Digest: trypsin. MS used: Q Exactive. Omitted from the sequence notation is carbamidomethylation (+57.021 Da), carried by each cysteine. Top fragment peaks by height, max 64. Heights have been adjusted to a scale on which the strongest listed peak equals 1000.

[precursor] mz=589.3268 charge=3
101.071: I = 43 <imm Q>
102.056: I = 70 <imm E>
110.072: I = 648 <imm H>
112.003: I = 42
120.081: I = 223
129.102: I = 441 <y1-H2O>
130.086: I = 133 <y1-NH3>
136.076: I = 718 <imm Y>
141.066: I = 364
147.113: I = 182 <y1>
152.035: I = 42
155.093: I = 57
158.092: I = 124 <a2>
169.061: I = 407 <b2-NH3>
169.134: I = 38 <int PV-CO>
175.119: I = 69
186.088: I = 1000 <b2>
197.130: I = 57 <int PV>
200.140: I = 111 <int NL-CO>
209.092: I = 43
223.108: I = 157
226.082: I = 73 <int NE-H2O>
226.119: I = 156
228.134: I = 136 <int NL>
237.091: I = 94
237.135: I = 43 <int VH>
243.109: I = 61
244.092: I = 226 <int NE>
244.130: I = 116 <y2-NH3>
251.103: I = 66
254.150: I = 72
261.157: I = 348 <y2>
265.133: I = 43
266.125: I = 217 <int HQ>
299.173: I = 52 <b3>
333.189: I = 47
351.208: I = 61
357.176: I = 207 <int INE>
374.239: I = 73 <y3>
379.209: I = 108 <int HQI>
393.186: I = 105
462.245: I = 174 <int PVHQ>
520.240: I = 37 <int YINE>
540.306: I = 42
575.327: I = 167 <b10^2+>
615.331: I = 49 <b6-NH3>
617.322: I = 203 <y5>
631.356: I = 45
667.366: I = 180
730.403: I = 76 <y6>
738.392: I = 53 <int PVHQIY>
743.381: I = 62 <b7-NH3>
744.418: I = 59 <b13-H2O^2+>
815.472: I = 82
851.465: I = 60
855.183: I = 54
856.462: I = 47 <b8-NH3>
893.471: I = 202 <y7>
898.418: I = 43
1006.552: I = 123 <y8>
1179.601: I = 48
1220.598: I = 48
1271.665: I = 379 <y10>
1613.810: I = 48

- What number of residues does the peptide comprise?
  Number of residues: 15.

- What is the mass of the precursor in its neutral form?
  1764.959 Da, found by subtracting 1.00728 from the m/z and multiplying the difference by 3.

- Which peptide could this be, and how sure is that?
  ANLPVHQIYINEINK (almost certain, 99%)

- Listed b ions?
  b2, b3 and b10.

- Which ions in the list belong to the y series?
  y1, y2, y3, y5, y6, y7, y8 and y10.

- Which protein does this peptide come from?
  Uncharacterized protein TP-0789 domain-containing protein (TPE_1911, S5ZVP8, Treponema pedis), residues 208 to 222.